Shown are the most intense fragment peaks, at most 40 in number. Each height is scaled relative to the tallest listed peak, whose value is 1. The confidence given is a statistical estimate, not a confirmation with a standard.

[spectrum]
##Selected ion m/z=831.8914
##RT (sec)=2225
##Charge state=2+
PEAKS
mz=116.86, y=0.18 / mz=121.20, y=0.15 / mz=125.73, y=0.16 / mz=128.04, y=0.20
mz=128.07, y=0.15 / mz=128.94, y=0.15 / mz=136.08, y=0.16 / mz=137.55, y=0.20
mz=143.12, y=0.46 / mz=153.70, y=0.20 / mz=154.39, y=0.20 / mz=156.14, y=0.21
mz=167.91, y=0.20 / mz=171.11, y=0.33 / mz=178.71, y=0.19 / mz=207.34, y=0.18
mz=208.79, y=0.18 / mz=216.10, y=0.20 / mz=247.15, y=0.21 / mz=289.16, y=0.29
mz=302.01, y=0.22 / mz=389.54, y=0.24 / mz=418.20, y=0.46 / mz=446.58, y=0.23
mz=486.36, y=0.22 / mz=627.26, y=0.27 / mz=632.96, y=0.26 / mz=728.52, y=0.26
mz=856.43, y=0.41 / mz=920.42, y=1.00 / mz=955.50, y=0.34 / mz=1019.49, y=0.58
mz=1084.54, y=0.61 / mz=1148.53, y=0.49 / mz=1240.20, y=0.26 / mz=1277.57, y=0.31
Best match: AVTNEEVNQM(ox)IENR
Conf.: firm
Chemical formula: C66H111N21O27S
Calculated mass: 1661.7679 Da
Precursor mass error: +0.2 ppm
Cleavages seen: 7 of 13
Precursor neutral mass: 1661.768 Da
Assignments:
ion	m/z
y2 +NR	289.16
y3 +E	418.20
y7	920.42
y8 +V	1019.49
y9 +E	1148.53
y10 +E	1277.57
b2 +AV	171.11
y7-CH4SO	856.43
y8-CH4SO	955.50
y9-CH4SO	1084.54
b6-NH3	627.26
a2	143.12
TN internal	216.10

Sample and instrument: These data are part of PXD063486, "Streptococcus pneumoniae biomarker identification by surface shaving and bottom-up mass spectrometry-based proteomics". Species of origin: Streptococcus pneumoniae. Sample conditions: strain: CCUG 17113; material: intact cells (surface-shaved peptides); medium: Columbia agar with 5% horse blood; time: 18 h (stationary phase); extract: trypsin surface shaving; method: Orbitrap Fusion Lumos, DDA. Proteolysis: trypsin.